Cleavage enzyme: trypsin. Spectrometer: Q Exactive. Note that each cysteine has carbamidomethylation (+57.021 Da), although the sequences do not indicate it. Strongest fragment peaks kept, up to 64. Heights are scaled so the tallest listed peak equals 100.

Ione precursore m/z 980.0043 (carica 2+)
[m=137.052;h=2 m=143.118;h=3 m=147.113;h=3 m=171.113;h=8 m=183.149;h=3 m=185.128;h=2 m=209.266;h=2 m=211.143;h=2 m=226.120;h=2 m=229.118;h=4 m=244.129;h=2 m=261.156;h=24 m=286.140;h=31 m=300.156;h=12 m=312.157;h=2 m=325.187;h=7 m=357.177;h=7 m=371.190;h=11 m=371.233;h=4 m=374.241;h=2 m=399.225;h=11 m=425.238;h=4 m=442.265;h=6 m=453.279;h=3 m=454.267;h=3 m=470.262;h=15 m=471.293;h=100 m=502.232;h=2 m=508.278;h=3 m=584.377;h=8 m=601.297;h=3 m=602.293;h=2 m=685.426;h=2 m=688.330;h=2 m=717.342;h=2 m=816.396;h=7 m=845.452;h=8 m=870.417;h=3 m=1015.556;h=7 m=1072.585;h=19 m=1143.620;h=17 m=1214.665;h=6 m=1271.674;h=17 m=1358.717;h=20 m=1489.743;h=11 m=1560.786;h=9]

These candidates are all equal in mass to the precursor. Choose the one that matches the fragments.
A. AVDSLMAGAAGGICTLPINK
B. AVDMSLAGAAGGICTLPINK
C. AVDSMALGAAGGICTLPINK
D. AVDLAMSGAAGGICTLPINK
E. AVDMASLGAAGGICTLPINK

The answer is D. b and y ions matched in the spectrum: 16 for A, 16 for B, 16 for C, 22 for D and 16 for E.

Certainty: 0.99
Fragment ions: y1 (147.113), y2 (261.156), y3 (374.241), y4 (471.293), y5 (584.377), y6 (685.426), y7 (845.452), y9 (1015.556), y10 (1072.585), y11 (1143.620), y12 (1214.665), y13 (1271.674), y14 (1358.717), y15 (1489.743), y16 (1560.786), b2 (171.113), b3 (286.140), b4 (399.225), b5 (470.262), b6 (601.297), b7 (688.330), b9 (816.396), y2-NH3 (244.129), y4-H2O (453.279), y4-NH3 (454.267), a2 (143.118), a5 (442.265), int LP-CO (183.149), int LA (185.128), int LP (211.143), int DL (229.118), int DLA (300.156), int PIN (325.187)